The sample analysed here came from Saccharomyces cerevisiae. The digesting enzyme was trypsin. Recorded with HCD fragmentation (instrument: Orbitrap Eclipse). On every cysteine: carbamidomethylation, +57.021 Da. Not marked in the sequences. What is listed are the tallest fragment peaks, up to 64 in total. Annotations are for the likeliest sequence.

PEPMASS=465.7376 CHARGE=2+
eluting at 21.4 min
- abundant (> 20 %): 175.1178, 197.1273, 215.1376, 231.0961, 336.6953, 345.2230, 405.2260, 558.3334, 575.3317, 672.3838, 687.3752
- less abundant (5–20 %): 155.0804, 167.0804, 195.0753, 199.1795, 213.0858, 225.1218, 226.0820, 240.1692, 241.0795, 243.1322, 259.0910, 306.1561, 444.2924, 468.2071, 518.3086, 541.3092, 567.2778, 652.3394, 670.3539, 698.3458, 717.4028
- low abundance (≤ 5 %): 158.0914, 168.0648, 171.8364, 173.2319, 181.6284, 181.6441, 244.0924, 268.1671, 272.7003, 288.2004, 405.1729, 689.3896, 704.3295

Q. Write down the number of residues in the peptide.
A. Residues: 8.

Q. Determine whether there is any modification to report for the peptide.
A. None.

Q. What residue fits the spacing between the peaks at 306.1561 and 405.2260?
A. Observed difference: 99.0699. Matching residue: valine (V). Residue mass: 99.0684.

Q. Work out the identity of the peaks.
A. y1 (175.1178); y2 (306.1561); y3 (405.2260); y4 (518.3086); y5 (575.3317); y6 (672.3838); y6(2+) (336.6953); b2 (259.0910); y1-17 (158.0914); b2-18 (241.0795); a2 (231.0961); internal-PG (155.0804)

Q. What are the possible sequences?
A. EEPGIVMR
Certainty: secure
Probably co-isolated: ELENVGIR [z=2] - b2 (243.1322); y2 (288.2004); y3 (345.2230); y4 (444.2924); y5 (558.3334); y6 (687.3752)